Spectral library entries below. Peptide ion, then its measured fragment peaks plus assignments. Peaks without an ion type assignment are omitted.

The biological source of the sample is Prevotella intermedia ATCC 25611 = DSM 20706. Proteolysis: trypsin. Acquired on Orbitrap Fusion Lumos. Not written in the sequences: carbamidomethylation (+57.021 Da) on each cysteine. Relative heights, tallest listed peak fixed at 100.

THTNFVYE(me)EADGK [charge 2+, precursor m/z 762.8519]
110.07	17	Imm-H
120.08	5	Imm-F
129.10	44	y1-H2O
130.09	8	y1-NH3
136.08	8	Imm-Y
147.11	15	y1
186.12	6	y2-H2O
204.13	37	y2
211.12	11	a2
216.10	5	internal-TN
221.10	6	b2-H2O
239.11	100	b2
279.13	5	internal-YE(me)-CO
307.13	3	internal-YE(me)
319.16	17	y3
322.15	5	b3-H2O
340.16	18	b3
361.19	6	internal-NFV
363.17	11	internal-TNF
390.20	17	y4
436.17	3	internal-YE(me)E
454.20	6	b4
462.23	4	internal-TNFV
501.23	5	y5-H2O
519.24	15	y5
601.27	9	b5
662.30	14	y6
682.33	3	b6-H2O
683.32	3	b6-NH3
700.34	7	b6
703.32	10	y12-H2O^2+
712.33	9	y12^2+
753.85	9	prec-H2O^2+
754.35	9	prec-H2O^2+ isotope
807.35	3	y7-H2O
825.36	28	y7
863.40	6	b7
924.43	9	y8
1071.50	8	y9
1168.52	4	y10-NH3
1185.54	13	y10
1268.58	5	y11-H2O
1286.59	24	y11
Est. probability: 0.90

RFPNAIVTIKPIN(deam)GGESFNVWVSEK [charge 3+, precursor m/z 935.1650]
120.08	23	Imm-F
129.10	100	y1-H2O
130.09	10	y1-NH3
147.11	20	y1
159.09	15	Imm-W
173.09	9	y3-H2O^2+
258.15	8	y2-H2O
276.16	7	y2
326.17	6	internal-PIN(deam)
363.19	17	y3
462.26	9	y4
586.31	10	b5
619.37	7	b11^2+
648.34	15	y5
699.39	17	b6
733.43	6	b13^2+
770.47	8	a7
798.46	17	b7
832.40	11	y15^2+
881.50	11	b8-H2O
899.51	17	b8
984.60	24	a9
1012.59	31	b9
1078.58	7	b20^2+
1140.69	44	b10
1338.63	11	y12
1453.67	14	y13
1454.67	15	y13 isotope
1663.80	15	y15
Est. probability: 0.98

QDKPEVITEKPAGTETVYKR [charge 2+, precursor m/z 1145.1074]
175.12	14	y1
226.08	12	b2-H2O
227.10	7	internal-PE
244.09	8	b2
326.17	24	internal-PEV
354.18	9	b3-H2O
439.25	11	internal-PEVI
581.26	6	b5-NH3
666.40	6	y5
669.35	6	a6
680.33	8	b6-NH3
697.35	8	b6
793.41	6	b7-NH3
959.52	22	y17^2+
1023.57	20	y18^2+
1103.58	5	y10-H2O
1121.60	100	y10
1136.10	22	prec-H2O^2+
1136.60	62	prec-NH3^2+
1151.60	6	b10-NH3
1249.69	24	y11
1378.74	18	y12
1479.78	48	y13
1592.87	27	y14
1691.94	8	y15
1918.03	25	y17
Est. probability: 0.99

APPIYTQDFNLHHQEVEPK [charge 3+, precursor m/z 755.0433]
110.07	37	Imm-H
120.08	23	Imm-F
129.10	96	y1-H2O
130.09	8	y1-NH3
136.08	30	Imm-Y
141.10	96	a2
147.11	30	y1
169.10	65	b2
183.15	38	internal-PI-CO
211.14	35	internal-PI
226.15	20	y2-H2O
244.17	100	y2
266.15	26	b3
355.20	22	y3-H2O
373.21	10	y3
471.26	9	internal-PPIY
601.32	10	y5
689.35	10	y11^2+
718.34	8	internal-PIYTQD
729.38	8	y6
731.36	22	y18^3+
731.70	49	y18^3+ isotope
802.38	9	y13-NH3^2+
810.89	9	y13^2+
852.90	9	y14-NH3^2+
861.42	27	y14^2+
866.44	32	y7
933.95	12	y15-H2O^2+
942.95	26	y15^2+
999.49	15	y16^2+
1003.50	20	y8
1039.50	11	y17-NH3^2+
1048.02	42	y17^2+
1048.52	74	y17^2+ isotope
1230.62	17	y10
1377.69	8	y11
1492.71	16	y12
Est. probability: 0.99